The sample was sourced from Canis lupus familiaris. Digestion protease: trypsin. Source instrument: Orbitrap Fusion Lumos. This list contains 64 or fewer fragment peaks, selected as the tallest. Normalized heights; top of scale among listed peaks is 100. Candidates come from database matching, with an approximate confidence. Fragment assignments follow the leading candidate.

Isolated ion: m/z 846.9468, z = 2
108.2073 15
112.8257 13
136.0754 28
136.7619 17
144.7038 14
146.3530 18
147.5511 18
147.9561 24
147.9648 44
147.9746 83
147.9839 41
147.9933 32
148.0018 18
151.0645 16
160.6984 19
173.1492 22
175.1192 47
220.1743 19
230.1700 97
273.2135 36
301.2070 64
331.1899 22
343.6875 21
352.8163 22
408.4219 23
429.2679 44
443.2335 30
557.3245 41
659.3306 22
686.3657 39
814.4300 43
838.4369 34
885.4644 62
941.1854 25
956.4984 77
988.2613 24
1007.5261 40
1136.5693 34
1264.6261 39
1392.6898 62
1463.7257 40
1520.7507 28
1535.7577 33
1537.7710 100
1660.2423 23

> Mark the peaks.
175.1192 (y(1)); 1007.5261 (y(9)); 1136.5693 (y(10)); 1264.6261 (y(11)); 1392.6898 (y(12)); 301.2070 (b(1)); 429.2679 (b(2)); 557.3245 (b(3)); 686.3657 (b(4)); 814.4300 (b(5)); 885.4644 (b(6)); 956.4984 (b(7)); 273.2135 (a(1)); 838.4369 (p-17^2+); 136.0754 (imm. Y); 230.1700 (whole tag)

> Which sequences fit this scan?
(tmt)-AQQEQAAYQASLR
Confidence in the match: 99%

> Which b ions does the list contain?
b1, b2, b3, b4, b5, b6 and b7.